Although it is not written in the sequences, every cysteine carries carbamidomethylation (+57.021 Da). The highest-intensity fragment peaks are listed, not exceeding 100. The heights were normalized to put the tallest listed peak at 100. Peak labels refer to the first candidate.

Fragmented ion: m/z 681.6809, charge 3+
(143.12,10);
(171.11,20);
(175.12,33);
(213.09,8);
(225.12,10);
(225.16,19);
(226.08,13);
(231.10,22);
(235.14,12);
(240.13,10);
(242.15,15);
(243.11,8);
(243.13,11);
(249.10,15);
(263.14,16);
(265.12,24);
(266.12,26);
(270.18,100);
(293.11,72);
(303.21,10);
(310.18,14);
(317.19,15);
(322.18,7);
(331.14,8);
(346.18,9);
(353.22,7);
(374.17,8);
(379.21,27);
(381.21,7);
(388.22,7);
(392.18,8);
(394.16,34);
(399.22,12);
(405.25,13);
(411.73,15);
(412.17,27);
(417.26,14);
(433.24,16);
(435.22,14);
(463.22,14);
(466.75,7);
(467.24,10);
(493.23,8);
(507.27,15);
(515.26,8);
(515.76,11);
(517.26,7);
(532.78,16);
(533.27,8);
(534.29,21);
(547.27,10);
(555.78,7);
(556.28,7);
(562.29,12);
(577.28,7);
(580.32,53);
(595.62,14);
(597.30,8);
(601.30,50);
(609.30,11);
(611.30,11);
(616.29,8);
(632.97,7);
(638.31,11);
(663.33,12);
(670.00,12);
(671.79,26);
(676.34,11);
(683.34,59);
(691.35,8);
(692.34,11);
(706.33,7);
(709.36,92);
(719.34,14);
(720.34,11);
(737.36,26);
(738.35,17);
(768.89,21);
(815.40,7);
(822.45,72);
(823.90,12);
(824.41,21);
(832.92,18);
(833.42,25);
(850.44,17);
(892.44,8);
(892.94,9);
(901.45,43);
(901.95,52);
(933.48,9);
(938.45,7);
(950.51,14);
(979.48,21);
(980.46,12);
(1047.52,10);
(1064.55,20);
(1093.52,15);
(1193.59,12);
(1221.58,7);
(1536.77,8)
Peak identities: y1 = 175.12; y2 = 303.21; y3 = 417.26; y4 = 580.32; y5 = 709.36; y6 = 822.45; y6(2+) = 411.73; y7 = 950.51; y8 = 1064.55; y8(2+) = 532.78; y9 = 1193.59; y9(2+) = 597.30; y12 = 1536.77; y12(2+) = 768.89; y13(2+) = 832.92; y14(2+) = 901.45; y14(3+) = 601.30; b2 = 242.15; b3 = 379.21; b4 = 507.27; b6 = 737.36; b7 = 850.44; b8 = 979.48; b9 = 1093.52; b9(2+) = 547.27; b10 = 1221.58; b10(2+) = 611.30; y5-H2O = 691.35; y5-NH3 = 692.34; y5-H2O(2+) = 346.18; y7-NH3 = 933.48; y7-H2O(2+) = 466.75; y7-NH3(2+) = 467.24; y8-NH3 = 1047.52; y13-H2O(2+) = 823.90; y13-NH3(2+) = 824.41; y14-H2O(2+) = 892.44; y14-NH3(2+) = 892.94; b2-NH3 = 225.12; b6-H2O = 719.34; b6-NH3 = 720.34; b7-NH3 = 833.42; int(TE-H2O) = 213.09; int(TE) = 231.10; int(NQ) = 243.11; int(EL) = 243.13; int(EY-CO) = 265.12; int(QH) = 266.12; int(EY) = 293.11; y14(2+)+i = 901.95
Top hit: LQHQTELENQLEYNKR, confident, 99%
Mods: none; Chemical formula: C87H139N27O30; Monoisotopic mass: 2042.0181 Da; Share of listed intensity explained: 59%; Species: Homo sapiens; Order not shown by the fragments: L1-Q2, T5-E6

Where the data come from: Organism of origin: Homo sapiens. Sample details: material: peripheral blood mononuclear cell nuclear extract; treatment: none (nuclear proteome); extract: nuclear extract, FASP digest; method: label-free, SAX fractionation; fraction: SAX pH 8. The proteins underwent trypsin digestion. Fragmentation used: HCD.